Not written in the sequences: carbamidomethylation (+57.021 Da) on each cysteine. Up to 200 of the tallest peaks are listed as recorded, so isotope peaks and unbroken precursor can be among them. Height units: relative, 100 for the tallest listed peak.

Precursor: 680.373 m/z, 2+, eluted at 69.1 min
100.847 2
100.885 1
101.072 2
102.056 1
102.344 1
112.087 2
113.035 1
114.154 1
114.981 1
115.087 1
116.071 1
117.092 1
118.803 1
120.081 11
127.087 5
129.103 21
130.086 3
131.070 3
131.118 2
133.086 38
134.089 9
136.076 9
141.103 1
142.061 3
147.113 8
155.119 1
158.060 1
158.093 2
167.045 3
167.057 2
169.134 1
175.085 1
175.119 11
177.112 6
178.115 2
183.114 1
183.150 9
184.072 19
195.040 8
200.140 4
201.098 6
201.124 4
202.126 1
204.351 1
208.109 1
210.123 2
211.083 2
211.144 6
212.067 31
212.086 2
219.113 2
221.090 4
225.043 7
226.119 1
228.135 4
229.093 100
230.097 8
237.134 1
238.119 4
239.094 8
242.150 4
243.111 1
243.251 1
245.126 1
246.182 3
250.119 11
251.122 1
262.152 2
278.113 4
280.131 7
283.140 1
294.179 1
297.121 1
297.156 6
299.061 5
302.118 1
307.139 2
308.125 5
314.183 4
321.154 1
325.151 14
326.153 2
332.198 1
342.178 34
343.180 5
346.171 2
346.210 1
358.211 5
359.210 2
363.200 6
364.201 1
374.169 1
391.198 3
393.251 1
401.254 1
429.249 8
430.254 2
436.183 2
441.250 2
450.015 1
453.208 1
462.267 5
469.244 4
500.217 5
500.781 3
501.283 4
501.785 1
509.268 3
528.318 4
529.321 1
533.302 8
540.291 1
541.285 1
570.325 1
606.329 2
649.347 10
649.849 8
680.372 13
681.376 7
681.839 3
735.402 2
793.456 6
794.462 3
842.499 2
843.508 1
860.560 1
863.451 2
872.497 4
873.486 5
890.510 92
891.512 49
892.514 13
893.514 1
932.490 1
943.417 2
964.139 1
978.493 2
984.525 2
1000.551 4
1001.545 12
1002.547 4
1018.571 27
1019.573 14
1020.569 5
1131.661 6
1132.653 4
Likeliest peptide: NNIQPIFAVTSR, 99%
Mods: none | Bond coverage: 9 of 11 | Protein match: Integrin beta-2 (ITGB2, P05107) | Organism: Homo sapiens | Precursor neutral mass: 1358.731 Da | Order not fixed by the main ion series: I6-F7
Assignments: y1+ 175.119; y2+ 262.152; y3+ 363.200; y4+ 462.267; y5+ 533.302; y7+ 793.456; y8+ 890.510; y9+ 1018.571; y10+ 1131.661; b2+ 229.093; b3+ 342.178; y1-NH3+ 158.093; y2-NH3+ 245.126; y3-NH3+ 346.171; y8-H2O+ 872.497; y8-NH3+ 873.486; y9-H2O+ 1000.551; y9-NH3+ 1001.545; y9-H2O++ 500.781; b2-H2O+ 211.083; b2-NH3+ 212.067; b3-NH3+ 325.151; b4-NH3+ 453.208; a2+ 201.098; a3+ 314.183; precursor++ 680.372; internal-VT-H2O 183.114; internal-PI-CO 183.150; internal-NI-CO 200.140; internal-VT 201.124; internal-PI 211.144; internal-FA 219.113; internal-QP 226.119; internal-NI 228.135; internal-IQ 242.150; internal-IFA 332.198; internal-PIF 358.211; internal-PIFA 429.249; internal-PIFAV 528.318; imm Q 101.072; imm R-NH3 112.087; imm F 120.081; internal-VT isotope 202.126; b2+ isotope 230.097; b3-NH3+ isotope 326.153; b3+ isotope 343.180; y3+ isotope 364.201; internal-PIFA isotope 430.254; internal-PIFAV isotope 529.321; y7+ isotope 794.462; y8+ isotope 891.512; y8+ 2nd isotope 892.514; y8+ 3rd isotope 893.514; y9-NH3+ isotope 1002.547; y9+ isotope 1019.573; y9+ 2nd isotope 1020.569

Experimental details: Sample origin: Homo sapiens. Sample details: material: primary macrophages; treatment: influenza A virus infection (H3N2 Udorn); time: 6 h; extract: phosphopeptide enrichment (iron affinity); method: Q Exactive positive DDA top10 HCD, 110 min gradient. Fragmented using HCD.